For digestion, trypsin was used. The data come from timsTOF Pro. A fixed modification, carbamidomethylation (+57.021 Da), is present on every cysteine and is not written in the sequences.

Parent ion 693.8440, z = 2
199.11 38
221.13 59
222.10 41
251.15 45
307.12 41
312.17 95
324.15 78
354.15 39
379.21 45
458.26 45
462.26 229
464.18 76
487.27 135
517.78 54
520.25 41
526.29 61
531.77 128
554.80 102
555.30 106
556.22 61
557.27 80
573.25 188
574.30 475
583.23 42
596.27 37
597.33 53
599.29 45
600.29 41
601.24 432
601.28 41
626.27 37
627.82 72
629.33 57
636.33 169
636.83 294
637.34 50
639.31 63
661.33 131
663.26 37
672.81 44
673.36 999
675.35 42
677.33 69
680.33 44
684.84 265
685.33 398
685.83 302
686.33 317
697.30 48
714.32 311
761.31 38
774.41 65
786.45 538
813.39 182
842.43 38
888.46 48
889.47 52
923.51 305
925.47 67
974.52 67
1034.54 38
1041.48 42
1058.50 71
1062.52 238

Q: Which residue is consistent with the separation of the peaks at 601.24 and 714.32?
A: Subtraction gives 113.08, which matches the residue mass of leucine or isoleucine (L/I) (113.08).

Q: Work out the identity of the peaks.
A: 673.36 y(7) | 786.45 y(8) | 574.30 y(6) | 601.24 b(5) | 685.33 precursor-NH3(2+) | 686.33 a(6) | 714.32 b(6) | 923.51 y(9) | 684.84 precursor-H2O(2+) | 462.26 y(9)(2+) | 573.25 a(5) | 813.39 b(7) | 636.33 y(12)(2+) | 487.27 y(5) | 555.30 y(11)(2+) isotope | 554.80 y(11)(2+) | 312.17 y(3)-NH3 | 557.27 y(6)-NH3 | 464.18 b(4) | 627.82 y(12)-NH3(2+) | 1058.50 b(10) | 526.29 y(10)(2+) | 517.78 y(10)-NH3(2+) | 697.30 b(6)-NH3 | 251.15 HI internal | 379.21 QHI internal | 1041.48 b(10)-NH3 | 583.23 b(5)-H2O | 1034.54 y(10)-NH3

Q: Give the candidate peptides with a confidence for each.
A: DYGQHIVSGTPGR (confidence 0.99)

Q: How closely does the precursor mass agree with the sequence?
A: Referenced to the computed m/z of 693.8417, the error is +3.4 ppm.